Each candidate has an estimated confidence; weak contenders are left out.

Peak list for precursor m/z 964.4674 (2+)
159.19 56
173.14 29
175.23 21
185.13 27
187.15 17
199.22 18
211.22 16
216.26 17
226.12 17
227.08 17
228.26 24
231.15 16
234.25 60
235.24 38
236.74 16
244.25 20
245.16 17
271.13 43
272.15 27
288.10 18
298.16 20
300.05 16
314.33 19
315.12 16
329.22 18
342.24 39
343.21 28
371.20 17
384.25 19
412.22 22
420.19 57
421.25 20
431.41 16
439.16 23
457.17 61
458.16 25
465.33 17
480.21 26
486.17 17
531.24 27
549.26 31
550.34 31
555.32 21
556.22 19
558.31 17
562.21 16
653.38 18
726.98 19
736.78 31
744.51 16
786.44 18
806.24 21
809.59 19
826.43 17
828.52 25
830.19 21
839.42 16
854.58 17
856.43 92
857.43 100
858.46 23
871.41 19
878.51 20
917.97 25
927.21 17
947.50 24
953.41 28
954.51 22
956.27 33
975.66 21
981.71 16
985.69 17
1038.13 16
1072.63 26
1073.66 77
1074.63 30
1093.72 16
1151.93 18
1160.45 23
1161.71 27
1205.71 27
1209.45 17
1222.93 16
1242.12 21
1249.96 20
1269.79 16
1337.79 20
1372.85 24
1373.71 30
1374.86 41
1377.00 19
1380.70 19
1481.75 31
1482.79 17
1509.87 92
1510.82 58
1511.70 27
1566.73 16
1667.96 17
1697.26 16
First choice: (fo)-LEADVSGRPPPTMEWSK (0.90)
Formula: C84H130N22O28S
Calculated mass: 1926.9146 Da
Bond coverage: 10 of 16
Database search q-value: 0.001
Protein: Titin (TTN, Q8WZ42)
Residues: 22408-22424
Organism: Homo sapiens
Fragment assignments: 159.19 [imm(W)]; 234.25 [y(2)]; 271.13 [b(2)]; 342.24 [b(3)]; 420.19 [y(3)]; 421.25 [y(3) iso1]; 439.16 [b(4)-H2O]; 457.17 [b(4)]; 458.16 [b(4) iso1]; 531.24 [y(4)-H2O]; 549.26 [y(4)]; 556.22 [b(5)]; 736.78 [y(13)++]; 839.42 [b(8)-NH3]; 856.43 [b(8)]; 878.51 [y(7)]; 953.41 [b(9)]; 956.27 [precursor-NH3++]; 1072.63 [y(9)]

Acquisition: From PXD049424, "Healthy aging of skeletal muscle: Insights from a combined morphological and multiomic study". Organism of origin: Homo sapiens. The protease here was trypsin. These are HCD spectra acquired on Orbitrap Fusion Lumos. Fragments were measured at unit resolution, so match them within 0.5 m/z.